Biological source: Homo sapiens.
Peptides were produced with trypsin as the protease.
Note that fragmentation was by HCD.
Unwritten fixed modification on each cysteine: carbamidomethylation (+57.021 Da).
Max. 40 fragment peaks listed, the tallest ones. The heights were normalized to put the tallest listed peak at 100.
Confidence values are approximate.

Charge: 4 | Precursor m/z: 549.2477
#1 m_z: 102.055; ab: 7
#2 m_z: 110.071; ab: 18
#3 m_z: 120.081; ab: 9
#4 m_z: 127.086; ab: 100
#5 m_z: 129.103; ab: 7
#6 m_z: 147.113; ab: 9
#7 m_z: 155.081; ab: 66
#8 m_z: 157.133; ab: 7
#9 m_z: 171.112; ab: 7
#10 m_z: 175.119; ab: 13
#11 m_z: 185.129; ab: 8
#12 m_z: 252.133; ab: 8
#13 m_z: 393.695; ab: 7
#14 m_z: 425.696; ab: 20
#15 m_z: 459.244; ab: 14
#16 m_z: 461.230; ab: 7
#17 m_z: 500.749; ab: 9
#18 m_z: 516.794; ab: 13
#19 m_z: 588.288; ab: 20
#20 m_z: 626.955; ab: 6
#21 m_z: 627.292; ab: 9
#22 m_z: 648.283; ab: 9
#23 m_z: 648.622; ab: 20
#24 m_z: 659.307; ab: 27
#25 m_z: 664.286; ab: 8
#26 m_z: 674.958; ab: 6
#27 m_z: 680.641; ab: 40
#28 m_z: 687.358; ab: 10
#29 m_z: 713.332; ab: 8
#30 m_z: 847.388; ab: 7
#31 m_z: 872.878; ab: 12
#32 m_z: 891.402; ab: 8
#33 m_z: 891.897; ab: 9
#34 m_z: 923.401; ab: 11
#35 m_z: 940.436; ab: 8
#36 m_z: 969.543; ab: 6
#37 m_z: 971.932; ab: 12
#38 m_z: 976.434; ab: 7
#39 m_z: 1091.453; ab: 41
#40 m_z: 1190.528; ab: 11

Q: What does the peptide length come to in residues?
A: 19 residues.

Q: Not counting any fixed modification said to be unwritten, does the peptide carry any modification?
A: Yes, it has oxidation on M9.

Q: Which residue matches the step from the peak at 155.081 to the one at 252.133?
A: The observed gap, 97.052, agrees with the residue mass of proline (P), 97.053.

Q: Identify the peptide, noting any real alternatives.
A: GPPPTNGVM[Oxidation]HVDECVEFHR
How sure: 0.99

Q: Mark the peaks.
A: 175.119: y1; 459.244: y3; 588.288: y4; 687.358: y5; 847.388: y6; 976.434: y7; 1091.453: y8; 1190.528: y9; 664.286: y10²⁺; 872.878: y14²⁺; 923.401: y15²⁺; 971.932: y16²⁺; 648.283: y16³⁺; 680.641: y17³⁺; 155.081: b2; 252.133: b3; 891.402: y15-CH4SO²⁺; 127.086: a2; 102.055: Imm-E; 110.071: Imm-H; 120.081: Imm-F; 648.622: y16³⁺ 13C; 891.897: y15-CH4SO²⁺ 13C

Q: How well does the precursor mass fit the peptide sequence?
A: Expected m/z 549.2506; deviation -5.2 ppm.

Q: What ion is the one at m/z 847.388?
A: Peak at m/z 847.388, assigned y6: the last 6 residues (CVEFHR), charge 1+.

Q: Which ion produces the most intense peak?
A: m/z 127.086 is labelled a2, which refers to the first 2 residues (GP), charge 1+, minus CO.

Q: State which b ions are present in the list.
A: b2 and b3.